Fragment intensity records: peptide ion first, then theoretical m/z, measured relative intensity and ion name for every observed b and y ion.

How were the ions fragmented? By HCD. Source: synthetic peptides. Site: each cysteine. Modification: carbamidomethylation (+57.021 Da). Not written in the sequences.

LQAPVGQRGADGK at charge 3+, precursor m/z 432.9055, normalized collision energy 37
147.113 19 y1
204.134 90 y2
242.150 66 b2
313.187 8 b3
319.161 7 y3
390.198 3 y4
394.704 15 y8++
444.238 16 y9++
447.220 8 y5
492.765 79 y10++
528.283 17 y11++
575.802 1 b12++
603.321 6 y6
731.379 6 y7
788.401 100 y8
887.469 57 y9
984.522 25 y10

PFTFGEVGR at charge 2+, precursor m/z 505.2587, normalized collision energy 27
175.119 1 y1
232.140 2 y2
245.128 36 b2
331.209 6 y3
346.176 16 b3
456.732 2 y8++
460.251 3 y4
493.245 2 b4
517.273 26 y5
664.341 35 y6
765.389 100 y7
912.457 32 y8

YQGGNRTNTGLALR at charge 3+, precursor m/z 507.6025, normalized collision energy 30
175.119 3 y1
292.129 7 b2
359.240 2 y3
472.324 1 y4
529.346 2 y5
586.828 5 y11++
615.339 100 y12++
630.393 1 y6
679.368 18 y13++
845.484 1 y8

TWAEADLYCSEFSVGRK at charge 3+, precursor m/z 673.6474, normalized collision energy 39
147.113 43 y1
288.134 71 b2
359.171 8 b3
360.235 26 y3
459.304 16 y4
535.258 9 y9++
546.336 46 y5
616.790 6 y10++
693.404 57 y6
822.447 31 y7
909.479 77 y8
1069.510 100 y9
1232.573 77 y10
1345.657 18 y11
1460.684 11 y12
1531.721 9 y13